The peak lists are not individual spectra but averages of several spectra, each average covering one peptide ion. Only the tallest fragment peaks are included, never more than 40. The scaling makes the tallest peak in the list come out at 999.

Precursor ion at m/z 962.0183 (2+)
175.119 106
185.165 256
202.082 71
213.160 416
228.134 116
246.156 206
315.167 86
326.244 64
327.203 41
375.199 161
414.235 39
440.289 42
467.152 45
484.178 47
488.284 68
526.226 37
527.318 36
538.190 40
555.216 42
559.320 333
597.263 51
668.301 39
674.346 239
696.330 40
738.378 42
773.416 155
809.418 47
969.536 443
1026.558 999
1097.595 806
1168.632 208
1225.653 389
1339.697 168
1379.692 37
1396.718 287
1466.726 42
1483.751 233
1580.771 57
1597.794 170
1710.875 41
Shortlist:
* LVINSGNGAAGPVVDAIEAR | 99%
Molecular formula: C82H139N25O28
Monoisotopic mass: 1922.0221 Da
Share of listed intensity explained: 95%
Cleavages seen: 17 of 19
Source protein: Phosphomannomutase (manB, P24175)
Identified fragments:
175.119 106 y1
185.165 256 a2
202.082 71 int(NS)
213.160 416 b2
228.134 116 int(IN)
246.156 206 y2
315.167 86 int(INS)
326.244 64 b3
327.203 41 int(VIN)
375.199 161 y3
414.235 39 int(VINS)
440.289 42 b4
467.152 45 unassigned
484.178 47 unassigned
488.284 68 y4
526.226 37 unassigned
527.318 36 b5
538.190 40 unassigned
555.216 42 unassigned
559.320 333 y5
597.263 51 unassigned
668.301 39 unassigned
674.346 239 y6
696.330 40 unassigned
738.378 42 b8-NH3
773.416 155 y7
809.418 47 b9-NH3
969.536 443 y9
1026.558 999 y10
1097.595 806 y11
1168.632 208 y12
1225.653 389 y13
1339.697 168 y14
1379.692 37 y15-NH3
1396.718 287 y15
1466.726 42 y16-NH3
1483.751 233 y16
1580.771 57 y17-NH3
1597.794 170 y17
1710.875 41 y18

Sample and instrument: The sample comes from Escherichia coli. Fragmentation used: HCD.